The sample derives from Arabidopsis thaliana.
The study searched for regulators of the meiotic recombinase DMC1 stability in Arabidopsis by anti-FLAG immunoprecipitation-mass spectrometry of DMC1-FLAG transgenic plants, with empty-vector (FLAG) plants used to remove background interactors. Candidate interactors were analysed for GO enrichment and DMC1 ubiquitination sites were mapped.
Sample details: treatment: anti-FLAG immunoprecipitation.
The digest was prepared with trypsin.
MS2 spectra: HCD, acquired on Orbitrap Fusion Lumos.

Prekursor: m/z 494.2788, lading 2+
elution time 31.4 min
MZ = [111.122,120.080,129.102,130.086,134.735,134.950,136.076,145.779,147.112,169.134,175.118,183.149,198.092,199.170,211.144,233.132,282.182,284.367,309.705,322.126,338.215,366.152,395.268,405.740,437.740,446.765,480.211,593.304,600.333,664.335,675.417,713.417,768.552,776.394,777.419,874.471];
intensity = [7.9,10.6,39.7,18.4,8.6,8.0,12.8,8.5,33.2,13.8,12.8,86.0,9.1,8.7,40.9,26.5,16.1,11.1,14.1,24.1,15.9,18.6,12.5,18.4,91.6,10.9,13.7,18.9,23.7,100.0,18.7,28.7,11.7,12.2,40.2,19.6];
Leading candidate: IPIALDM[Oxidation]AK (confident, 99%)
Intensity explained: 69%
Cleavages seen: 6 of 8
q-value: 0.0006
Neutral mass: 986.543 Da
Stretches of unproven order: D6-A8
Fragment matches:
y1 147.11
y4 480.21
y5 593.30
y6 664.34
y7 777.42
y8 874.47
y8^2 437.74
b2 211.14
b4 395.27
y1-H2O 129.10
y1-NH3 130.09
y6-CH4SO 600.33
y7-CH4SO 713.42
y8-CH4SO^2 405.74
a2 183.15
PIA internal 282.18